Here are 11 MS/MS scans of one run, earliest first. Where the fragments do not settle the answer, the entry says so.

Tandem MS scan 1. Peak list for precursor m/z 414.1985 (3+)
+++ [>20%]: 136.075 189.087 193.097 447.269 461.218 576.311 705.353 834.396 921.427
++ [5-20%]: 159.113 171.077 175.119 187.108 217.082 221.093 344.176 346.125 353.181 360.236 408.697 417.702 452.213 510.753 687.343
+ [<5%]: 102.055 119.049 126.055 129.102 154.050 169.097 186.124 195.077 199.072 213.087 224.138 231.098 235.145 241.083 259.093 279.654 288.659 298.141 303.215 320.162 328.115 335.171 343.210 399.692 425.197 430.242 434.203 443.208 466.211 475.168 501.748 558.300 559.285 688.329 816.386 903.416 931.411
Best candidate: GYVSEEESGKR, probability 99%
Mods: none
Elemental formula: C51H81N15O21
Precursor mass error: +0.4 ppm
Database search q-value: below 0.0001
Measured neutral mass: 1239.574 Da
Peak annotations: 102.055 immonium E, 136.075 immonium Y, 159.113 int VS-CO, 169.097 int VS-H2O, 175.119 y1, 186.124 int GK, 187.108 int VS, 189.087 int SE-CO, 193.097 a2, 199.072 int SE-H2O, 217.082 int SE, 221.093 b2, 224.138 y4^2, 231.098 int EE-CO, 241.083 int EE-H2O, 259.093 int EE, 279.654 y5-H2O^2, 288.659 y5^2, 303.215 y2, 320.162 b3, 328.115 int SEE-H2O, 343.210 y3-NH3, 344.176 y6-H2O^2, 346.125 int SEE, 353.181 y6^2, 360.236 y3, 408.697 y7-H2O^2, 417.702 y7^2, 430.242 y4-NH3, 447.269 y4, 452.213 y8-H2O^2, 461.218 y8^2, 475.168 int SEEE, 501.748 y9-H2O^2, 510.753 y9^2, 558.300 y5-H2O, 559.285 y5-NH3, 576.311 y5, 687.343 y6-H2O, 688.329 y6-NH3, 705.353 y6, 816.386 y7-H2O, 834.396 y7, 903.416 y8-H2O, 921.427 y8

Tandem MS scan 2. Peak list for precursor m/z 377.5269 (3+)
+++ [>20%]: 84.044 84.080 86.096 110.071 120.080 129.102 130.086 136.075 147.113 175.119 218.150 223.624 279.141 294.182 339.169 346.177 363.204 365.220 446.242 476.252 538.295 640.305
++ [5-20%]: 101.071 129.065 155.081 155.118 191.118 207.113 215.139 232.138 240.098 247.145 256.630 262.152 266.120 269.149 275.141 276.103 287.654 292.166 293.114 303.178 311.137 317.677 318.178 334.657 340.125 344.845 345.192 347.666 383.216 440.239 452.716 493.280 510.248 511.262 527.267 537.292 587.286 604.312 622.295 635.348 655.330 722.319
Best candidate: KYAM[+15.9949]QQAFK, probability 99%
Mods: oxidation on M4
Elemental formula: C51H79N13O14S
Precursor mass error: -0.1 ppm
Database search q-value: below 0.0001
Measured neutral mass: 1129.559 Da
Peak annotations: 84.044 immonium Q-NH3, 84.080 immonium K-NH3, 101.071 immonium Q, 120.080 immonium F, 129.102 y1-H2O, 130.086 y1-NH3, 136.075 immonium Y, 147.113 y1, 247.145 y4^2, 275.141 b2-NH3, 292.166 b2, 294.182 y2, 311.137 b5-NH3^2, 345.192 b3-H2O, 346.177 b3-NH3, 363.204 b3, 365.220 y3, 446.242 b4-CH4SO, 476.252 y4-NH3, 493.280 y4, 510.248 b4, 604.312 y5-NH3

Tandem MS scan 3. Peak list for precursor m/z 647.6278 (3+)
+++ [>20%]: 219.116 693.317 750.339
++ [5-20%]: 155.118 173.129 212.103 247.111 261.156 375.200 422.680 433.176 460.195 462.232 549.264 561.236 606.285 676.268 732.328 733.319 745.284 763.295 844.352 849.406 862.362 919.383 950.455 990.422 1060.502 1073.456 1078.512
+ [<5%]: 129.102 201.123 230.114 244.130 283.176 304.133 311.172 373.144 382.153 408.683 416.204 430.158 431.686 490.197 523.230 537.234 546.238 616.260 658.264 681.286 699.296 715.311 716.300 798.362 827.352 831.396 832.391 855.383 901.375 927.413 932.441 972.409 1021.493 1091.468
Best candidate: no reliable match
Measured neutral mass: 1939.862 Da
Part of the spectrum fits: M[+15.9949]VGEGADSVGATVGSGSSNNK [z=3] - 247.111 b2, 261.156 y2, 304.133 b3, 375.200 y3, 433.176 b4, 462.232 y4, 490.197 b5, 549.264 y5, 561.236 b6, 606.285 y6, 693.317 y7, 750.339 y8, 763.295 b8, 849.406 y9, 862.362 b9, 919.383 b10, 950.455 y10, 990.422 b11, 1021.493 y11, 1078.512 y12, 1091.468 b12

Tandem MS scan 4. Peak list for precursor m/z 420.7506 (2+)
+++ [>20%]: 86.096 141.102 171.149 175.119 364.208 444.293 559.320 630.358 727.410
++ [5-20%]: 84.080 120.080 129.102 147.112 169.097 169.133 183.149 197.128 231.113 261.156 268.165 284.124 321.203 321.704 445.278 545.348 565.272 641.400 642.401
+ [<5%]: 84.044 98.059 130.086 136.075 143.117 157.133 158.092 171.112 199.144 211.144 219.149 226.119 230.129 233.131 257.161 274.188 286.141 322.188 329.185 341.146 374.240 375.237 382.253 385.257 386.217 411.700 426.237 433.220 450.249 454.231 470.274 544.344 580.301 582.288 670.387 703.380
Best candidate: IPADGIVR, probability 99%
Mods: none
Elemental formula: C37H65N11O11
Precursor mass error: +0.2 ppm
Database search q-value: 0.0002
Protein match: Polyamine N-acetyltransferase 1 (KIW84_072501, A0A9D4VMG0)
Location: 408-415
Organism: Pisum sativum
Measured neutral mass: 839.487 Da
Peak annotations: 86.096 immonium L/I, 141.102 int PA-CO, 143.117 int GI-CO, 158.092 y1-NH3, 169.097 int PA, 171.112 int GI, 175.119 y1, 183.149 a2, 211.144 b2, 257.161 y2-NH3, 274.188 y2, 284.124 int PAD, 286.141 int DGI, 341.146 int PADG, 364.208 y7^2, 426.237 a5, 444.293 y4, 454.231 b5, 559.320 y5, 630.358 y6, 727.410 y7
Apparently also in the isolation window: VVPVALNK [z=2] - 147.112 y1, 199.144 b2, 261.156 y2, 374.240 y3, 445.278 y4, 544.344 y5, 641.400 y6

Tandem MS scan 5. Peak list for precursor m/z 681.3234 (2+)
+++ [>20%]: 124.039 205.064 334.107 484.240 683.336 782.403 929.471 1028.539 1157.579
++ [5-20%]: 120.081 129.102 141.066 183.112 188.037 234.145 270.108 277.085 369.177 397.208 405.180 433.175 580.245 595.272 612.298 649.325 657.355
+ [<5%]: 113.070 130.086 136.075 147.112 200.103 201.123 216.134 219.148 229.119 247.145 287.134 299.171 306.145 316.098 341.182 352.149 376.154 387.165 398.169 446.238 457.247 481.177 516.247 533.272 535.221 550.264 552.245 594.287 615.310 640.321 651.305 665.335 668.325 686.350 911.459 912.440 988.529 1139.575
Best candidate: GM[+15.9949]EVFVAQSYSK, probability 99%
Mods: oxidation on M2
Elemental formula: C60H92N14O20S
Precursor mass error: -0.8 ppm
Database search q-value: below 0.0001
Protein match: Aspartate aminotransferase (KIW84_060753, A0A9D4W2A0)
Location: 290-301
Organism: Pisum sativum
Measured neutral mass: 1360.632 Da
Peak annotations: 120.081 immonium F, 129.102 y1-H2O, 130.086 y1-NH3, 136.075 immonium Y, 141.066 b2-CH4SO, 147.112 y1, 200.103 int AQ, 201.123 int EV-CO, 205.064 b2, 216.134 y2-H2O, 219.148 int VF-CO, 229.119 int EV, 234.145 y2, 247.145 int VF, 270.108 b3-CH4SO, 277.085 int M[+15.9949]E, 287.134 int AQS, 299.171 int VAQ, 316.098 b3-H2O, 334.107 b3, 369.177 b4-CH4SO, 376.154 int M[+15.9949]EV, 397.208 y3, 405.180 a4, 433.175 b4, 446.238 int FVAQ, 484.240 y4, 516.247 b5-CH4SO, 552.245 a5, 580.245 b5, 594.287 y5-H2O, 595.272 y5-NH3, 612.298 y5, 615.310 b6-CH4SO, 649.325 p-CH4SO^2, 683.336 y6, 686.350 b7-CH4SO, 782.403 y7, 911.459 y8-H2O, 912.440 y8-NH3, 929.471 y8, 1028.539 y9, 1139.575 y10-H2O, 1157.579 y10

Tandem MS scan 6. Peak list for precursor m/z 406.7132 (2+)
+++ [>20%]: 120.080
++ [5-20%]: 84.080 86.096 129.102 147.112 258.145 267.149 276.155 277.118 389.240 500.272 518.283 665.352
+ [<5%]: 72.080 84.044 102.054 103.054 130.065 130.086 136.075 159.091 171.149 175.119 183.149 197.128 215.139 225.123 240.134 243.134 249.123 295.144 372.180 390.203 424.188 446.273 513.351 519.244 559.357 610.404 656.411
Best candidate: unidentified
Measured neutral mass: 811.412 Da

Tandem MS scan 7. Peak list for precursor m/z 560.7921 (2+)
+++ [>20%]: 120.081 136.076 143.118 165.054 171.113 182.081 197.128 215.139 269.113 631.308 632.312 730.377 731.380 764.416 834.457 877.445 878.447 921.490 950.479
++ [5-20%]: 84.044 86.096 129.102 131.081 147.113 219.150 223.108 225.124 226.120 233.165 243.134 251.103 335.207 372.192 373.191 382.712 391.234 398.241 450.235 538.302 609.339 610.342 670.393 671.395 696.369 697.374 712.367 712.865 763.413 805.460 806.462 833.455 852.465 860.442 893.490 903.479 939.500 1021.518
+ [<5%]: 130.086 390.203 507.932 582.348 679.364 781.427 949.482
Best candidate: unassigned
Measured neutral mass: 1119.570 Da
Part of the spectrum fits: VAADPQFPFK [z=2] - 147.113 y1, 171.113 b2, 391.234 y3, 538.302 y4, 763.413 y6, 878.447 y7, 949.482 y8

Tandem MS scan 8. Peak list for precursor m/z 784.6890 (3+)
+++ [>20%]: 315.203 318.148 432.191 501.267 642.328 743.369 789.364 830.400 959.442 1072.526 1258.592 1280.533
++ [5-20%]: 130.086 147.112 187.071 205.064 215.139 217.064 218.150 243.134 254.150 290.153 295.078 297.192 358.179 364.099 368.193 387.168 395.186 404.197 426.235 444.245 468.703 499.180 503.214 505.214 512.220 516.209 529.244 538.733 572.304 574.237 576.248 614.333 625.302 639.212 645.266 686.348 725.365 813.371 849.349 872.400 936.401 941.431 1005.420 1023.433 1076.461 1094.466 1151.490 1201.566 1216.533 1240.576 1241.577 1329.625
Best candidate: no peptide assigned
Measured neutral mass: 2351.045 Da

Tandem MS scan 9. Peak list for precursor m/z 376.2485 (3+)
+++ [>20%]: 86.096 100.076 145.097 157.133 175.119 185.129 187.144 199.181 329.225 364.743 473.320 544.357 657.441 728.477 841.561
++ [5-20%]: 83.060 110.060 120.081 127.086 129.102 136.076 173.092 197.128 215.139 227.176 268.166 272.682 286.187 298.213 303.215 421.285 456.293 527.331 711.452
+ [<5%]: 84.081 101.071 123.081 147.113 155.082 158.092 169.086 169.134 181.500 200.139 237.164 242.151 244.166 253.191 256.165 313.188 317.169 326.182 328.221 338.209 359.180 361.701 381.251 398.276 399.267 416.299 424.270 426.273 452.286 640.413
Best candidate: ATLLALAGLKR, probability 99%
Mods: none
Elemental formula: C51H95N15O13
Precursor mass error: +0.3 ppm
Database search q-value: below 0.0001
Measured neutral mass: 1125.724 Da
Peak annotations: 84.081 immonium K-NH3, 86.096 immonium L/I, 145.097 a2, 155.082 b2-H2O, 157.133 int LA-CO, 158.092 y1-NH3, 173.092 b2, 175.119 y1, 185.129 int LA, 187.144 int TL-CO, 197.128 int TL-H2O, 199.181 int LL-CO, 200.139 y3-NH3^2, 215.139 int TL, 227.176 int LL, 237.164 y4^2, 242.151 int LAG, 256.165 int ALA, 268.166 b3-H2O, 272.682 y5^2, 286.187 y2-NH3, 298.213 int LLA, 303.215 y2, 313.188 int ALAG, 328.221 int TLL, 329.225 y6^2, 364.743 y7^2, 381.251 b4-H2O, 416.299 y3, 421.285 y8^2, 452.286 b5-H2O, 456.293 y4-NH3, 473.320 y4, 527.331 y5-NH3, 544.357 y5, 640.413 y6-NH3, 657.441 y6, 728.477 y7, 841.561 y8

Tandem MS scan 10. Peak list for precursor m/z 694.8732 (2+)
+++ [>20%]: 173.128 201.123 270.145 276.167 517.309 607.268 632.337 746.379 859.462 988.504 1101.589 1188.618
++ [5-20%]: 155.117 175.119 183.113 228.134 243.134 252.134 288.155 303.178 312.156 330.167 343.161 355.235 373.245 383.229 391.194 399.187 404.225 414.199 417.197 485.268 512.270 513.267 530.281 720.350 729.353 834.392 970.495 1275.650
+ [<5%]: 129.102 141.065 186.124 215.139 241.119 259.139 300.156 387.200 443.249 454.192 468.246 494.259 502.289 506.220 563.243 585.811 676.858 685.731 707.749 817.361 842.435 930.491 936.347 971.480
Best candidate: LSSLELNDLTQR, probability 99%
Mods: none
Elemental formula: C58H101N17O22
Precursor mass error: +0.8 ppm
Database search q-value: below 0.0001
Protein match: Transmembrane protein (KIW84_010389, A0A9D5BDN5)
Location: 129-140
Organism: Pisum sativum
Measured neutral mass: 1387.732 Da
Peak annotations: 173.128 a2, 175.119 y1, 183.113 b2-H2O, 201.123 b2, 215.139 int LT, 228.134 int LN, 243.134 int LE, 270.145 b3-H2O, 288.155 b3, 303.178 y2, 312.156 int SLE-H2O, 330.167 int SLE, 343.161 int LND, 383.229 b4-H2O, 387.200 y3-NH3, 404.225 y3, 417.197 int SSLE, 443.249 int SLEL, 502.289 a5, 512.270 b5-H2O, 517.309 y4, 530.281 b5, 585.811 y10-H2O^2, 632.337 y5, 729.353 y6-NH3, 746.379 y6, 842.435 y7-NH3, 859.462 y7, 970.495 y8-H2O, 971.480 y8-NH3, 988.504 y8, 1101.589 y9, 1188.618 y10, 1275.650 y11

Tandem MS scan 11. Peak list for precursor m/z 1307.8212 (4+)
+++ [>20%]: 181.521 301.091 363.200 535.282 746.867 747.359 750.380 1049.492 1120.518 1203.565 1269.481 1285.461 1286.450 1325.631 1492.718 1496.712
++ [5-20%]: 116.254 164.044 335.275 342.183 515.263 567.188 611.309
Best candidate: unidentified
Measured neutral mass: 5227.256 Da

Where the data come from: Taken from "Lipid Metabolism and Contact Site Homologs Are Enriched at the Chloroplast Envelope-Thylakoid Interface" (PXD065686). The biological source of the sample is Lathyrus oleraceus. Recorded for this sample: material: chloroplast membrane fraction; extract: sucrose gradient membrane fraction, in-gel tryptic digest. Protein digestion was performed with trypsin. Instrument for these spectra: Orbitrap Eclipse.